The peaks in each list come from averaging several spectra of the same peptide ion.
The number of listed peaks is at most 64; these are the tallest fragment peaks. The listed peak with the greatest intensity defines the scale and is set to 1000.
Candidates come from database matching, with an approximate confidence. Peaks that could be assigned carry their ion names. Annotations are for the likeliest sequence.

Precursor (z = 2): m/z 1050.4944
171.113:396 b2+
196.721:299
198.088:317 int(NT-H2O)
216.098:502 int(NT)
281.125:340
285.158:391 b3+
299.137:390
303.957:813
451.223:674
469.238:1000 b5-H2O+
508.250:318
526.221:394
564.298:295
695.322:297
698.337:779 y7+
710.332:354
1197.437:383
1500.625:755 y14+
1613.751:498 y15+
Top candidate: AVNTTLNGGEQWMHEGAIAT (confidence 90%)
PTMs: none
Chemical formula: C89H138N26O31S
Intensity explained: 50%
Bond coverage: 5 of 19
Order taken from the database: A1-V2, N7-M13, H14-T20

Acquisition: The biological material was derived from Escherichia coli. The method of fragmentation was HCD.